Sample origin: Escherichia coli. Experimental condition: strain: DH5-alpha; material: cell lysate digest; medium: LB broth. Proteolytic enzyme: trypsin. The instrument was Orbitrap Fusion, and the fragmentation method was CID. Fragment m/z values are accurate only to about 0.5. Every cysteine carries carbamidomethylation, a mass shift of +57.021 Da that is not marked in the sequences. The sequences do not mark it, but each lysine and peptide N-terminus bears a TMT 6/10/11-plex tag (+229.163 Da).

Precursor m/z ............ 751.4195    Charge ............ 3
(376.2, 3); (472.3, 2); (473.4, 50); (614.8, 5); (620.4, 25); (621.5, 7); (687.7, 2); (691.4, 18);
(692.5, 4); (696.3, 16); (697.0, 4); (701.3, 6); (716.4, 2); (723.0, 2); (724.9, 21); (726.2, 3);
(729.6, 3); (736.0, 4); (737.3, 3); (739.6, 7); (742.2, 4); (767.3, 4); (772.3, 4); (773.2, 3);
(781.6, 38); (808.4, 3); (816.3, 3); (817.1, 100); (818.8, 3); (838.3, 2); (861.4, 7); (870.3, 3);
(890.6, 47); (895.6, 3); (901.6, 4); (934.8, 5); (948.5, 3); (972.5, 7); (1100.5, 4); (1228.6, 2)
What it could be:
1. AVGDSLEAQQYGIAFPK | very high, 99%
Modified residues: only the fixed ones | Molecular formula: C97[13C]8H164N22[15N]2O30 | Calculated mass: 2251.2254 Da | Error: +5.0 ppm | Explained intensity: 81% | Protein: Glutamine-binding periplasmic protein (glnH, P0AEQ5)
Peaks accounted for: 376.2 y1; 473.4 y2; 614.8 b10++; 620.4 y3; 621.5 y3 13C; 691.4 y4; 692.5 y4 13C; 696.3 b11++; 724.9 b12++; 781.6 b13++; 817.1 b14++; 861.4 y6; 890.6 b15++; 901.6 b7; 972.5 b8; 1100.5 b9; 1228.6 b10